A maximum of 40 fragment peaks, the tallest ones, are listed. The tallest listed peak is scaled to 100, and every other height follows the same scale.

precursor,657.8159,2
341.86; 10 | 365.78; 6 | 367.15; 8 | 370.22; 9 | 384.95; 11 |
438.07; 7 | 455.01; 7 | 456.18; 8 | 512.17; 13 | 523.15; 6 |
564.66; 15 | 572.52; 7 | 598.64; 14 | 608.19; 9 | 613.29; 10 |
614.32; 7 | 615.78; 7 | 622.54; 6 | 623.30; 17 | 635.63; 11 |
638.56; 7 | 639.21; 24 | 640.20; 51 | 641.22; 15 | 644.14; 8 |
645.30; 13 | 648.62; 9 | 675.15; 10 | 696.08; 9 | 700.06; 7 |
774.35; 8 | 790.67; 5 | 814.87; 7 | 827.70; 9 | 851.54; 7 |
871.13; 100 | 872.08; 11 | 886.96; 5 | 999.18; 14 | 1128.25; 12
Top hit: SVEQPVYDYSK
Confidence: 99%
Close rivals: nothing close
Share of listed intensity explained: 54%
Species: Trichococcus patagoniensis
Precursor neutral mass: 1313.617 Da
Order not fixed by the main ion series: S1-V2, D8-K11
Explained peaks: 871.13 = y7 | 640.20 = b6 | 623.30 = b6-NH3 | 641.22 = b6 13C | 564.66 = y9^2+ | 999.18 = y8 | 512.17 = y4 | 1128.25 = y9 | 872.08 = y7 13C | 675.15 = y5 | 648.62 = precursor-H2O^2+ | 774.35 = y6 | 523.15 = b5-H2O

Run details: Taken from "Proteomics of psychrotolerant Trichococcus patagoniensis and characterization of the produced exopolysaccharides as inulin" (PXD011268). The sample was sourced from Trichococcus patagoniensis. Conditions of this sample: strain: DSM 18806T; material: cells; treatment: growth at 30 °C; extract: French press lysate, in-gel tryptic digest; fraction: gel slice c. Proteins were subjected to digestion with trypsin. MS2 spectra: CID, acquired on LTQ Orbitrap. Fragment m/z values are accurate only to about 0.5.